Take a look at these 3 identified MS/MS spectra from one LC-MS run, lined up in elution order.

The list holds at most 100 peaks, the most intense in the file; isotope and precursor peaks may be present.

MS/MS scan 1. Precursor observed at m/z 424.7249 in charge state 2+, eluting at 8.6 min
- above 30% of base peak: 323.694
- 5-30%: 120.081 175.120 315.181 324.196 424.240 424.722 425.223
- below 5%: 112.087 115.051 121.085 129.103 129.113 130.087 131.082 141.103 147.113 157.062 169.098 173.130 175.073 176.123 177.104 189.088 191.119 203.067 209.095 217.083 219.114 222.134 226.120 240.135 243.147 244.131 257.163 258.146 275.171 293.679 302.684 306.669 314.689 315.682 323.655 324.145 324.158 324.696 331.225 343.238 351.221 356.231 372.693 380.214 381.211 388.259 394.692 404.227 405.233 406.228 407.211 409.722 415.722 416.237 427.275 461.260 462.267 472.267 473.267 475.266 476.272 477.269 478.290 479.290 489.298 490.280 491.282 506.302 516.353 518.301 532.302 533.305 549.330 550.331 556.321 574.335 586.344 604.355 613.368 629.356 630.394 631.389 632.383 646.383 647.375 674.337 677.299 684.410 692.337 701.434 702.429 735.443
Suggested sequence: SDPAFRR (firm, 98%)
Calculated monoisotopic mass: 847.4300 Da
Precursor mass error: +6.1 ppm
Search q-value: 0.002
Protein match: Formate--tetrahydrofolate ligase (fhs, A0A1M6DXT7)
Fragment ions: immonium R-NH3 = 112.087, immonium F = 120.081, immonium F isotope = 121.085, immonium R = 129.113, PA-CO internal = 141.103, PA internal = 169.098, a2+ = 175.073, y1+ = 175.120, y1+ isotope = 176.123, AF-CO internal = 191.119, b2+ = 203.067, AF internal = 219.114, y4++ = 275.171, y5-NH3++ = 315.181, y5-NH3++ isotope = 315.682, y5++ = 323.694, y5++ isotope = 324.196, y5++ 2nd isotope = 324.696, y2+ = 331.225, y6-NH3++ = 372.693, y6++ = 381.211, p-H2O++ = 415.722, p++ = 424.722, p++ isotope = 425.223, y3-NH3+ = 461.260, y3-NH3+ isotope = 462.267, PAFR internal = 472.267, PAFR internal isotope = 473.267, y3+ = 478.290, y3+ isotope = 479.290, y4-NH3+ = 532.302, y4-NH3+ isotope = 533.305, y4+ = 549.330, y4+ isotope = 550.331, y5-NH3+ = 629.356, y5+ = 646.383, b6+ = 674.337

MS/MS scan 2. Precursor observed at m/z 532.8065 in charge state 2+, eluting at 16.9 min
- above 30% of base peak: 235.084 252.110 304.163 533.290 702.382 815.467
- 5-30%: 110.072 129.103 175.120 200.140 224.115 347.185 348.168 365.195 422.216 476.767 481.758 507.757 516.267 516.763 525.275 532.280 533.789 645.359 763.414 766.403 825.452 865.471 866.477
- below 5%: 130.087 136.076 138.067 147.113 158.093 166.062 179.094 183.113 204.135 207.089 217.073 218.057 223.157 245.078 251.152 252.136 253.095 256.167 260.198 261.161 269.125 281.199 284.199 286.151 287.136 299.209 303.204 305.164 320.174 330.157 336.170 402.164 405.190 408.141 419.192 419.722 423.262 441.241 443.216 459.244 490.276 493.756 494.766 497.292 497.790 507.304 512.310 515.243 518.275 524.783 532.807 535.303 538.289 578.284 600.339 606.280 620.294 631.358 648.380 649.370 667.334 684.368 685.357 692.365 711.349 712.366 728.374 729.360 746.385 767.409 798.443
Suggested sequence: AKVVEDYLK (good, 90%)
Calculated monoisotopic mass: 1063.5914 Da
Precursor mass error: +6.6 ppm
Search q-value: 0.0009
Protein match: Aspartyl/glutamyl-tRNA(Asn/Gln) amidotransferase subunit B (gatB, A0A1M6ITQ7)
Fragment ions: y1-H2O+ = 129.103, y1-NH3+ = 130.087, immonium Y = 136.076, y1+ = 147.113, b2-NH3+ = 183.113, b2+ = 200.140, y2+ = 260.198, b3-H2O+ = 281.199, b3+ = 299.209, y3+ = 423.262, y8++ = 497.292, y8++ isotope = 497.790, p++ = 532.807, y4+ = 538.289, y5+ = 667.334, y6+ = 766.403, y6+ isotope = 767.409, y7+ = 865.471, y7+ isotope = 866.477

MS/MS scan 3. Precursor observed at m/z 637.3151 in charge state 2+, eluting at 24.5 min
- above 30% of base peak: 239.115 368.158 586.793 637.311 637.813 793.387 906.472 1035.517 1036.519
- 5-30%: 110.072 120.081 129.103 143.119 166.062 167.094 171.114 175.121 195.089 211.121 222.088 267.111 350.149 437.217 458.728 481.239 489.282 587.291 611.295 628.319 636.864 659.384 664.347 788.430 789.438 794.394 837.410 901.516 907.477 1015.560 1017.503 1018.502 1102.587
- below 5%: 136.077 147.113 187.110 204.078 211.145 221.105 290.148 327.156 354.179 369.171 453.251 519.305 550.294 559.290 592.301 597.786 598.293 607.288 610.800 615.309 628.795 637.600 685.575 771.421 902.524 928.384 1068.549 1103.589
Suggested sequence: THEIENLFDR (firm, 99%)
Calculated monoisotopic mass: 1272.6099 Da
Precursor mass error: +4.5 ppm
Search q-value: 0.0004
Fragment ions: immonium H = 110.072, immonium F = 120.081, y1+ = 175.121, a2+ = 211.121, b2-H2O+ = 221.105, b2+ = 239.115, HE internal = 267.111, y2+ = 290.148, b3-H2O+ = 350.149, b3+ = 368.158, y3+ = 437.217, a4+ = 453.251, b4+ = 481.239, y4+ = 550.294, y9++ = 586.793, y9++ isotope = 587.291, p-H2O++ = 628.319, p-NH3++ = 628.795, p++ = 637.311, p++ isotope = 637.813, y5+ = 664.347, y6+ = 793.387, y6+ isotope = 794.394, b7+ = 837.410, y7+ = 906.472, y7+ isotope = 907.477, y8-H2O+ = 1017.503, y8-H2O+ isotope = 1018.502, y8+ = 1035.517, y8+ isotope = 1036.519

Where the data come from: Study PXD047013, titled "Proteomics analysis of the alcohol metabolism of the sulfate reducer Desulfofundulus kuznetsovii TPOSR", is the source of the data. Species sampled: Desulfofundulus sp. TPOSR. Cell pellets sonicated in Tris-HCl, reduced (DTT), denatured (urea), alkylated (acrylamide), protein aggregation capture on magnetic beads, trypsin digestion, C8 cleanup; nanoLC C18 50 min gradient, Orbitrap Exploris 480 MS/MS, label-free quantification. The sample: strain: TPOSR (DSM 110707); genome: GCF_011393055.1; material: cells; treatment: methanol (20 mM) as electron donor; time: mid-exponential phase. Protease for the digest: trypsin. Spectra were acquired by HCD fragmentation; the instrument was Orbitrap Exploris 480.